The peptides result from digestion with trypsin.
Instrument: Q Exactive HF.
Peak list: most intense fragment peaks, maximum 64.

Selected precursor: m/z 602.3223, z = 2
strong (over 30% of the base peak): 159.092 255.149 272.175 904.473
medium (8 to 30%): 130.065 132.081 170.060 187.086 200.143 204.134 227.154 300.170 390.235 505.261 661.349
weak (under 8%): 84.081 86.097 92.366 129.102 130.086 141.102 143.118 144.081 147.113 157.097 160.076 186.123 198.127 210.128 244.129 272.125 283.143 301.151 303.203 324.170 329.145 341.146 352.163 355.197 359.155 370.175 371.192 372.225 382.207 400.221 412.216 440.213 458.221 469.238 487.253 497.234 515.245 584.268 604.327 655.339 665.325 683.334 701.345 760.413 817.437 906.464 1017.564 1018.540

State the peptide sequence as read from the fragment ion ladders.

Neutral precursor mass: 1202.630 Da, from m/z 602.3223 at charge 2+.

From the C-terminus, the y series, with water plus one proton (19.018) as its origin:
y1 147.113: +128.095 = K
y2 204.134: +57.021 = G
y3 303.203: +99.069 = V
y4 390.235: +87.032 = S
y5 505.261: +115.026 = D
y6 604.327: +99.066 = V
y7 661.349: +57.022 = G
y8 760.413: +99.064 = V
y9 817.437: +57.024 = G
y10 904.473: +87.036 = S
y11 1017.564: +113.091 = L/I
The gap from the last y ion to the whole peptide (MH+) is 186.07, which corresponds to W

Peptide: WISGVGVDSVGK | calculated mass: 1202.630 Da. Note that the steps do not separate L from I.

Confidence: 99%
Labelled peaks: y(1) (147.113); y(2) (204.134); y(3) (303.203); y(4) (390.235); y(5) (505.261); y(6) (604.327); y(7) (661.349); y(8) (760.413); y(9) (817.437); y(10) (904.473); y(11) (1017.564); b(2) (300.170); y(1)-H2O (129.102); y(1)-NH3 (130.086); y(2)-H2O (186.123); y(4)-H2O (372.225); y(5)-H2O (487.253); y(9)-H2O 2+ (400.221); a(2) (272.175); int. GV (157.097); int. SGV (244.129); int. GVD (272.125); int. SGVG (301.151); int. GVDS (359.155); int. VGVD (371.192); immonium K-NH3 (84.081); immonium L/I (86.097); immonium W (159.092)